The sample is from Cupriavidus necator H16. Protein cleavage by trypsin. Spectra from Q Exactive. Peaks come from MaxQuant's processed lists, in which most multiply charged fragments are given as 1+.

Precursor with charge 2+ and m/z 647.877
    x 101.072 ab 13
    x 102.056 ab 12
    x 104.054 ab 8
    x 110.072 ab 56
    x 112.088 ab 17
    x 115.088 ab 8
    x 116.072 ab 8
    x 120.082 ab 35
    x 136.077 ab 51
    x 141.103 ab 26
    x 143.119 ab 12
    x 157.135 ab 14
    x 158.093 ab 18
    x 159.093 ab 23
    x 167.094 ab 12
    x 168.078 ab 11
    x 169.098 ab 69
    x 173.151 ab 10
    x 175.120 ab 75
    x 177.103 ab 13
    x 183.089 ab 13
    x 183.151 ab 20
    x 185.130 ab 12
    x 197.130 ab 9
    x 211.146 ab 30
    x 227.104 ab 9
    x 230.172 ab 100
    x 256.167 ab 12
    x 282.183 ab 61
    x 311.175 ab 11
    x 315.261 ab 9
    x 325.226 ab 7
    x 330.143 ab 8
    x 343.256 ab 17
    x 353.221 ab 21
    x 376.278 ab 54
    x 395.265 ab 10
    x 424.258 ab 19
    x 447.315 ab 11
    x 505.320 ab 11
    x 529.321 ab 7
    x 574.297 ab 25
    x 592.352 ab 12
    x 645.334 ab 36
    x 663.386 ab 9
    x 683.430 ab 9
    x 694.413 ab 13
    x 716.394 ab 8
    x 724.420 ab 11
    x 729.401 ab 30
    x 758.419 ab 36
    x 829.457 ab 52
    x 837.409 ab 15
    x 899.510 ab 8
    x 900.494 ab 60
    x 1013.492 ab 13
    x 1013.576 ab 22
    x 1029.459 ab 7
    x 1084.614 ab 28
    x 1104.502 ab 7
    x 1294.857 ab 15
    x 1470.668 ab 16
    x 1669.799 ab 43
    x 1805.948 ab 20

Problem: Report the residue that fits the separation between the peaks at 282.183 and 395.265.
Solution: Gap: 113.082 | Match: leucine or isoleucine (L/I) | Residue mass: 113.084

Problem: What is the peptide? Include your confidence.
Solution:
1. IPALAALAGGIGDR - high

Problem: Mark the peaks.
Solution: 175.120 is y1, 574.297 is y6, 645.334 is y7, 758.419 is y8, 829.457 is y9, 900.494 is y10, 1013.576 is y11, 1084.614 is y12, 211.146 is b2, 282.183 is b3, 395.265 is b4, 158.093 is y1-NH3, 330.143 is y3-NH3, 183.151 is a2, 256.167 is internal-ALA, 353.221 is internal-PALA, 424.258 is internal-PALAA, 112.088 is immonium R-NH3

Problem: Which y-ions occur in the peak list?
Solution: y1, y6, y7, y8, y9, y10, y11 and y12.

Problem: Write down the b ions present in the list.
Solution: b2, b3 and b4.

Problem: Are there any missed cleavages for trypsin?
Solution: No.

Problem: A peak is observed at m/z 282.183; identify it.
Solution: The ion observed at m/z 282.183 is b3. It represents the first 3 residues (IPA), charge 1+.